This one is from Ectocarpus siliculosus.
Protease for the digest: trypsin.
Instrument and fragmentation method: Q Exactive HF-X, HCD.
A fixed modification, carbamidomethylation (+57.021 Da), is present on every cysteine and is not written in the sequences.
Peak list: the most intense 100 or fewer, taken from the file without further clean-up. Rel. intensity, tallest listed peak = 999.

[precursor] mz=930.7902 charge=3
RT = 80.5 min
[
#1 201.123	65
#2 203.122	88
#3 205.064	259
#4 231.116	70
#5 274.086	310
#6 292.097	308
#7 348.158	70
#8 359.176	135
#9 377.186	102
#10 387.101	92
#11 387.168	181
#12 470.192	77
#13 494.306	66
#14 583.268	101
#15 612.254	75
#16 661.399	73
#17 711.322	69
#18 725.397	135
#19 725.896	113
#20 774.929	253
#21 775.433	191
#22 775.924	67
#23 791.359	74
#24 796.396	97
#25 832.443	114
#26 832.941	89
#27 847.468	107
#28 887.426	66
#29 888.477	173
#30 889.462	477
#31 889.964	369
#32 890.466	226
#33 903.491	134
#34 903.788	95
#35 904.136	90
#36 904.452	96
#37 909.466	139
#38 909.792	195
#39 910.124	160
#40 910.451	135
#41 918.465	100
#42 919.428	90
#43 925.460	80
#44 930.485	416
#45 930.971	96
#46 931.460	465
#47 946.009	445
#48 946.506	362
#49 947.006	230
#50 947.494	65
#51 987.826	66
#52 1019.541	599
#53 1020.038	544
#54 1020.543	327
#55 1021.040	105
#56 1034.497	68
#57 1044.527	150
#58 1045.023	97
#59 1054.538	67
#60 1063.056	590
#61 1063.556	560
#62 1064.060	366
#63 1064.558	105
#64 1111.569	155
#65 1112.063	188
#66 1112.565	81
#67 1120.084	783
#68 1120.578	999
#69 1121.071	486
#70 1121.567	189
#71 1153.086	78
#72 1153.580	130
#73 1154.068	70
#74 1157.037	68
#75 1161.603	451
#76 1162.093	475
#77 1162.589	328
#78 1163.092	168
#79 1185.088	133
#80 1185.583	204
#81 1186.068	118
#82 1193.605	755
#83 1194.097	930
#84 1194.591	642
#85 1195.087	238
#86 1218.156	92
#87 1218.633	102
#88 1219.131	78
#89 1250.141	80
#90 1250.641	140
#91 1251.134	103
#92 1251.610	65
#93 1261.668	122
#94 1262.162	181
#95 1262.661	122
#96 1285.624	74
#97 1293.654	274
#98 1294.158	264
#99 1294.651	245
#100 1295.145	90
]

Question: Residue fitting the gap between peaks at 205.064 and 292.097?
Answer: The interval measures 87.033 and matches serine (S), residue mass 87.032.

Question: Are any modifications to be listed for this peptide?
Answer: Yes. Modification list: oxidation on M2 and oxidation on M5.

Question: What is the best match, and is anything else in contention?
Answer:
* GM(ox)SIM(ox)NSFINDVFERVAGESGKLTR (prob. 99%)

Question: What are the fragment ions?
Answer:
* 201.123 = internal SI
* 205.064 = b2
* 274.086 = b3-H2O
* 292.097 = b3
* 348.158 = internal M(ox)SI
* 387.168 = b4-H2O
* 661.399 = y6
* 725.397 = y13(2+)
* 725.896 = y13(2+)+i
* 774.929 = y14(2+)
* 775.433 = y14(2+)+i
* 832.443 = y15(2+)
* 832.941 = y15(2+)+i
* 847.468 = y8
* 889.462 = y16(2+)
* 889.964 = y16(2+)+i
* 890.466 = y16(2+)+2i
* 946.009 = y17(2+)
* 946.506 = y17(2+)+i
* 947.006 = y17(2+)+2i
* 1019.541 = y18(2+)
* 1020.038 = y18(2+)+i
* 1020.543 = y18(2+)+2i
* 1021.040 = y18(2+)+3i
* 1063.056 = y19(2+)
* 1063.556 = y19(2+)+i
* 1064.060 = y19(2+)+2i
* 1064.558 = y19(2+)+3i
* 1111.569 = y20-NH3(2+)
* 1112.063 = y20-NH3(2+)+i
* 1112.565 = y20-NH3(2+)+2i
* 1120.084 = y20(2+)
* 1120.578 = y20(2+)+i
* 1121.071 = y20(2+)+2i
* 1121.567 = y20(2+)+3i
* 1161.603 = y21-CH4SO(2+)
* 1185.088 = y21-NH3(2+)
* 1185.583 = y21-NH3(2+)+i
* 1193.605 = y21(2+)
* 1194.097 = y21(2+)+i
* 1194.591 = y21(2+)+2i
* 1195.087 = y21(2+)+3i
* 1250.141 = y22(2+)
* 1250.641 = y22(2+)+i
* 1251.134 = y22(2+)+2i
* 1293.654 = y23(2+)
* 1294.158 = y23(2+)+i
* 1294.651 = y23(2+)+2i
* 1295.145 = y23(2+)+3i

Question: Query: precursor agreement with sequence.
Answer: m/z calculated: 930.7898. Resulting error: +0.4 ppm.

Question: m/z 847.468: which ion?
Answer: For m/z 847.468, the assignment is y8: the last 8 residues (GESGKLTR), charge 1+.